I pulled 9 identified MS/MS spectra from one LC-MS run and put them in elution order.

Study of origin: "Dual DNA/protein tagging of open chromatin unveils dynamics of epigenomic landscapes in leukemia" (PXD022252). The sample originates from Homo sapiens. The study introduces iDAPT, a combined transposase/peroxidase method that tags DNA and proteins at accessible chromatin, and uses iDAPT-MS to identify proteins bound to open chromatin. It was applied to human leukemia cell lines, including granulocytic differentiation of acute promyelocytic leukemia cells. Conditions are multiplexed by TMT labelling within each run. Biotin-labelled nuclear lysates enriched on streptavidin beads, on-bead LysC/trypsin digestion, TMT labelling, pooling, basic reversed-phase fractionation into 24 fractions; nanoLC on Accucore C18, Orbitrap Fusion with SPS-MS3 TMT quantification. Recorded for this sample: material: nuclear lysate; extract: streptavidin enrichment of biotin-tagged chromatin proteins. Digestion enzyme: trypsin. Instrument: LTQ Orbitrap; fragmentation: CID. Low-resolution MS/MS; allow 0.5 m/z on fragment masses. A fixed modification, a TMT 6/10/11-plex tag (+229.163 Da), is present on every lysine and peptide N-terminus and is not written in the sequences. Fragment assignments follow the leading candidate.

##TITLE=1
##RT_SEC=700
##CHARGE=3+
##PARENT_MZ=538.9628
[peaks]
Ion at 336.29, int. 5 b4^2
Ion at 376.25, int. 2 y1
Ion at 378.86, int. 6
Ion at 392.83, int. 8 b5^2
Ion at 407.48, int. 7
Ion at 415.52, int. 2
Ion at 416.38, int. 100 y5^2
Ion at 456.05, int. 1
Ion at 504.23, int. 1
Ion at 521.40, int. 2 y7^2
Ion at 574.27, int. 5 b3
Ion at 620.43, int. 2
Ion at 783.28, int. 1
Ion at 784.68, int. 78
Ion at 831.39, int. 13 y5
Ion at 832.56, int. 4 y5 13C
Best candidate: SQEPIPDDQK [highly likely]
Calculated monoisotopic mass: 1613.8666 Da
Protein match: Protein LYRIC (MTDH, Q86UE4)
Protein positions: 415-424

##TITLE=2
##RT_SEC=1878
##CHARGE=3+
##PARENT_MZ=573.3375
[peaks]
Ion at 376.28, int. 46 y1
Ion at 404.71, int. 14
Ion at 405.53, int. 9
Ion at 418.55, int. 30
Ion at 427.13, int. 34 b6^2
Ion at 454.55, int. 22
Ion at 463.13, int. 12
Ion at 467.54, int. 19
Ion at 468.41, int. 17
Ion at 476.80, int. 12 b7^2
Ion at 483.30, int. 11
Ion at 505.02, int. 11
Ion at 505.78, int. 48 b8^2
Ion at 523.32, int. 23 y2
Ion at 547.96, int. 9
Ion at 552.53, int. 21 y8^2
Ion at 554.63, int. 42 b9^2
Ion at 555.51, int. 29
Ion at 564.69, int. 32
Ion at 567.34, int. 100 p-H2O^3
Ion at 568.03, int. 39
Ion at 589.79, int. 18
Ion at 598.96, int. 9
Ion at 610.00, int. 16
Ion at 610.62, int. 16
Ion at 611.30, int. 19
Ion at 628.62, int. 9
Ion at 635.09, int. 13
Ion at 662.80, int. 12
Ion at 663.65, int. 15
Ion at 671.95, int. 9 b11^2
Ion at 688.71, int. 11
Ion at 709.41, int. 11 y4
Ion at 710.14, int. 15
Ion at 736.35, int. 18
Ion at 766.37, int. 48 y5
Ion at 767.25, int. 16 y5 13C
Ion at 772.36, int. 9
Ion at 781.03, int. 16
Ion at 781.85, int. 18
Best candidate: GQSLHTVGVSFK [almost certain]
Calculated monoisotopic mass: 1716.9928 Da
Protein match: Zinc finger protein 445 (ZNF445, P59923)
Protein positions: 475-486

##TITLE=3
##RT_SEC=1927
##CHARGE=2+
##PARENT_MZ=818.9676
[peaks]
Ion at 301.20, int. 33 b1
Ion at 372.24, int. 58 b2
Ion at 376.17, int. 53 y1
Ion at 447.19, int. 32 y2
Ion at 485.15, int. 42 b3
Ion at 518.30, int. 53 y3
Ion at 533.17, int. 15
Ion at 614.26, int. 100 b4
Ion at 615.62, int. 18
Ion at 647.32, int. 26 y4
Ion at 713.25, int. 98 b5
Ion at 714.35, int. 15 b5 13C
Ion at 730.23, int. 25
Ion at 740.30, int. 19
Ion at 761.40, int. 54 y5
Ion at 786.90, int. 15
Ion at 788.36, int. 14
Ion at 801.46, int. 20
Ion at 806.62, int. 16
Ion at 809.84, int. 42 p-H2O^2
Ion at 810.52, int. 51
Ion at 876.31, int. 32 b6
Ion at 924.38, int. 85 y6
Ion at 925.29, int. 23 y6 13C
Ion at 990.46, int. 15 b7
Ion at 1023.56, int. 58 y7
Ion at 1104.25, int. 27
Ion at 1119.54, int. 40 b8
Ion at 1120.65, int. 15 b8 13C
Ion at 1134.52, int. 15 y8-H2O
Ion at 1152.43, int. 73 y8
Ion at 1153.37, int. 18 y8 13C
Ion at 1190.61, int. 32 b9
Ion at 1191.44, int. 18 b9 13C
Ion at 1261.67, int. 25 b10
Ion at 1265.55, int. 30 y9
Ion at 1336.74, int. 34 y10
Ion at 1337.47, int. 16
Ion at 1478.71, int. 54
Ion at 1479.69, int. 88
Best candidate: AAIEVYNEAAK [almost certain]
Calculated monoisotopic mass: 1635.9238 Da
Protein match: BBSome complex member BBS4 (BBS4, Q96RK4)
Protein positions: 119-129

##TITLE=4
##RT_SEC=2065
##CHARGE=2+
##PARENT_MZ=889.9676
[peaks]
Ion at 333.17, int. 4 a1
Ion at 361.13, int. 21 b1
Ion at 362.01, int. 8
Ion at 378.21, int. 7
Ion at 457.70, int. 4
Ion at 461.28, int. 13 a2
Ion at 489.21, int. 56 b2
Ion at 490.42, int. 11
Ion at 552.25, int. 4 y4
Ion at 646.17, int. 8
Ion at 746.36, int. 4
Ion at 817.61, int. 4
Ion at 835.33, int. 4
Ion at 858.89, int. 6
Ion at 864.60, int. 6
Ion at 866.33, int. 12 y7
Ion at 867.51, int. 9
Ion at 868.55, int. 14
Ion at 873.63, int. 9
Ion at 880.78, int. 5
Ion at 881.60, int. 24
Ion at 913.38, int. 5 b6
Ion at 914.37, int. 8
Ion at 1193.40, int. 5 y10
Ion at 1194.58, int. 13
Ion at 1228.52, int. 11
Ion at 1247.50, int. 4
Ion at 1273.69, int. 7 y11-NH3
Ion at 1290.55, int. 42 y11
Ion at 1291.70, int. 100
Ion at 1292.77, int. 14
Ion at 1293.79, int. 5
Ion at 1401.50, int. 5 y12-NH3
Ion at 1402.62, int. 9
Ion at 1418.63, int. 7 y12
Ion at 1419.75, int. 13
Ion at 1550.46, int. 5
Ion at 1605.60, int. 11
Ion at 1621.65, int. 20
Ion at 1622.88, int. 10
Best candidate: MQPPTESQVTYLR [highly likely]
Calculated monoisotopic mass: 1777.9236 Da
Protein match: Probable ATP-dependent RNA helicase DHX37 (DHX37, Q8IY37)
Protein positions: 914-926

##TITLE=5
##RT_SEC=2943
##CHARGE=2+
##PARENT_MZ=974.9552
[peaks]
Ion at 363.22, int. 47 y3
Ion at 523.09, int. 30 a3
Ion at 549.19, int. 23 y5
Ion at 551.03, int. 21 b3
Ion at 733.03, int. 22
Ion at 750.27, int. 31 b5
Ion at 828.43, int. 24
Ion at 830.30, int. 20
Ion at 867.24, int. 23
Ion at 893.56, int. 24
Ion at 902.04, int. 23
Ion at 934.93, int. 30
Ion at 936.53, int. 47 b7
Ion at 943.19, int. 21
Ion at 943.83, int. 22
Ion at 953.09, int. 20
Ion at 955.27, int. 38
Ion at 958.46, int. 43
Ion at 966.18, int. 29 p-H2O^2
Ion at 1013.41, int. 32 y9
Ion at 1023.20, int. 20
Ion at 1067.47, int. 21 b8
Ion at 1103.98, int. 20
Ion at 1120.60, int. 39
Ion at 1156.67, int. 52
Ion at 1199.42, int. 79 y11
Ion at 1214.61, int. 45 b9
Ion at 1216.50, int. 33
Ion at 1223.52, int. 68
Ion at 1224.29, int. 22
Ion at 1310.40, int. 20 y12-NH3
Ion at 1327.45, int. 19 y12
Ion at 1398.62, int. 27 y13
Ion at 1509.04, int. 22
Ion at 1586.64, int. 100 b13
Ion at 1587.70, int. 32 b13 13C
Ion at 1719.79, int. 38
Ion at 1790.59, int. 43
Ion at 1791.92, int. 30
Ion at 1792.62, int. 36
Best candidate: GYTAQGEMFSVADMGR [almost certain]
Calculated monoisotopic mass: 1947.9022 Da
Protein match: Actin maturation protease (ACTMAP, Q5BKX5)
Protein positions: 163-178

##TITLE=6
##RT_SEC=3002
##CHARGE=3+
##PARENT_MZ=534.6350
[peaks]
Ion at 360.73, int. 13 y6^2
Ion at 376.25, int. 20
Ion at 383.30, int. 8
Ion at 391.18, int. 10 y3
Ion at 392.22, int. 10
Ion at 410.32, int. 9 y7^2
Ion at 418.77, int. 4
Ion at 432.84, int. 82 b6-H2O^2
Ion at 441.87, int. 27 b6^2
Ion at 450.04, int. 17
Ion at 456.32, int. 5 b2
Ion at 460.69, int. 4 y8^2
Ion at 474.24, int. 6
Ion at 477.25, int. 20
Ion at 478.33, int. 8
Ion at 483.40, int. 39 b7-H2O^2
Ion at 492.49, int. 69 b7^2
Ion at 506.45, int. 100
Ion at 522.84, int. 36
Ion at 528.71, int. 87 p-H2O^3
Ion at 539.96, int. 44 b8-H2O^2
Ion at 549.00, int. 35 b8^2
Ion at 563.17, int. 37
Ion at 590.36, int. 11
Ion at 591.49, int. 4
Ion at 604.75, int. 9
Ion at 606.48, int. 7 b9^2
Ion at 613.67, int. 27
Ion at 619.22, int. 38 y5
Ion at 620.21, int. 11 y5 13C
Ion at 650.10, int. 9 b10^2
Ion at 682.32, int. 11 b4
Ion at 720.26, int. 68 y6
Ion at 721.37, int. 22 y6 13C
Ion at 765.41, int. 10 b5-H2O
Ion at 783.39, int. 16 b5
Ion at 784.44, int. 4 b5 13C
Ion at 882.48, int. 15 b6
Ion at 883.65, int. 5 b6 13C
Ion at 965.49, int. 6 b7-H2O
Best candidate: LLPETVTIDSER [almost certain]
Calculated monoisotopic mass: 1600.8875 Da
Protein match: Protein Njmu-R1 (C17orf75, Q9HAS0)
Protein positions: 134-145

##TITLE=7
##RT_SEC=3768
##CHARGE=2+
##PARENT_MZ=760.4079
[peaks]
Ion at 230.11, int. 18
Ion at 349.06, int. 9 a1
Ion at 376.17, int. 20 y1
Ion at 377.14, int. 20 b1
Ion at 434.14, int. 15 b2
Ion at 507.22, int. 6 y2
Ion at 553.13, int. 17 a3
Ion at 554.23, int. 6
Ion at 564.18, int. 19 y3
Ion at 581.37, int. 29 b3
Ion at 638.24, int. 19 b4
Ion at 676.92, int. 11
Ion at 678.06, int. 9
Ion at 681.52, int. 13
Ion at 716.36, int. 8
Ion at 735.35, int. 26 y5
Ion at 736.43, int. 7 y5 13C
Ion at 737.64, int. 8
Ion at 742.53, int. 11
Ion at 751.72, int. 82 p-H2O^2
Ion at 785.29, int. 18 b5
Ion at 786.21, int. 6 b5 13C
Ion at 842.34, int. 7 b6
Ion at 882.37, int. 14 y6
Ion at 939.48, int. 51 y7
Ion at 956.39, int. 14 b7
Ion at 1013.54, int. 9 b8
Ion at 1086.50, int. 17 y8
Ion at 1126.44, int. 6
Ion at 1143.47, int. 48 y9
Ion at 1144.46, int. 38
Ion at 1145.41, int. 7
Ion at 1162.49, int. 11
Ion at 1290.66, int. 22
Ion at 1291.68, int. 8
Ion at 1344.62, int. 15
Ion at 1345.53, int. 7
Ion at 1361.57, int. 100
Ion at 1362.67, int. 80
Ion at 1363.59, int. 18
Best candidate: FGFGFGNGMK [almost certain]
Calculated monoisotopic mass: 1518.8059 Da
Protein match: A-kinase anchor protein 8-like (AKAP8L, Q9ULX6)
Protein positions: 248-257

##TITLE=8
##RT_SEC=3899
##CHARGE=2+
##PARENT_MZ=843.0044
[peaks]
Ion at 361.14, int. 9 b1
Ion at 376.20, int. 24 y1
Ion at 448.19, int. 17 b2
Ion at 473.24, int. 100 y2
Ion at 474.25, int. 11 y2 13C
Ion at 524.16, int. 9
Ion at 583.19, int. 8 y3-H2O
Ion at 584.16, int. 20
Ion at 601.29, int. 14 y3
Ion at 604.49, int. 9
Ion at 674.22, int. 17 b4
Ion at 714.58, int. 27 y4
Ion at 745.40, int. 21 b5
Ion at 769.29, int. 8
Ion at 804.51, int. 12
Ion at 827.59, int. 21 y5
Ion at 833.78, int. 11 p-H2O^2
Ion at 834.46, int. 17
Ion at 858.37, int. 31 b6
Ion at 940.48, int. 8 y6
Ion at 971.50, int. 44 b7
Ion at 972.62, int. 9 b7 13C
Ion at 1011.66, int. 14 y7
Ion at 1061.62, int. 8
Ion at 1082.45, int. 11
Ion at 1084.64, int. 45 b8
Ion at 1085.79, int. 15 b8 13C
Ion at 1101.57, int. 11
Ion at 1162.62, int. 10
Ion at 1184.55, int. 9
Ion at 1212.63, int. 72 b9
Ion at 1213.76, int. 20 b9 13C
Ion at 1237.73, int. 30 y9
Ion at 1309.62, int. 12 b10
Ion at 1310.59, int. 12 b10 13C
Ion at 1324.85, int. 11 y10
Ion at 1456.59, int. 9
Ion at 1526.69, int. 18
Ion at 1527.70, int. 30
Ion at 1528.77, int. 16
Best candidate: MSPEALILQPK [almost certain]
Calculated monoisotopic mass: 1683.9999 Da
Protein match: TBC1 domain family member 22A (TBC1D22A, Q8WUA7)
Protein positions: 287-297

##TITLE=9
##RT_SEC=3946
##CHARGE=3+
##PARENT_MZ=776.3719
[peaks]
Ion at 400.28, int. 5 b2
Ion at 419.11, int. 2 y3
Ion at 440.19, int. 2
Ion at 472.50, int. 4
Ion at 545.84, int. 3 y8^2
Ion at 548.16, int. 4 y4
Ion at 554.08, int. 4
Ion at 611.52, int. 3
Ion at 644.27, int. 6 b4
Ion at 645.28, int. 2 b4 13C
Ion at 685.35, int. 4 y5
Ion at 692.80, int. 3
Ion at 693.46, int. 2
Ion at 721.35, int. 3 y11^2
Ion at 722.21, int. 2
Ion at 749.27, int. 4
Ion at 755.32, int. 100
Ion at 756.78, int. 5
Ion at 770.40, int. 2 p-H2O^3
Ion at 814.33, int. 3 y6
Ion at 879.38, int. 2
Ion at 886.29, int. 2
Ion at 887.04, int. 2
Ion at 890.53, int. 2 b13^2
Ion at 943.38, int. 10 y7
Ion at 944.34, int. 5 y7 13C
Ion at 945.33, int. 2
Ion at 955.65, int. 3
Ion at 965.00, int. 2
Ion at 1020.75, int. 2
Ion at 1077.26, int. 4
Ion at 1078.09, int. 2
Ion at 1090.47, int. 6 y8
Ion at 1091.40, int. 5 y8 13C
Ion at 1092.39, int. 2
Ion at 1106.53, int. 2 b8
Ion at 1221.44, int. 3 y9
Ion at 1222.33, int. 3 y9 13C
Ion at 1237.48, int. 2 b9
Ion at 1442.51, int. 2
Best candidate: AVPM[+15.9949]IEGYMFEEHEMIR [almost certain]
Calculated monoisotopic mass: 2326.0999 Da
Protein match: Protein unc-45 homolog A (UNC45A, Q9H3U1)
Protein positions: 776-792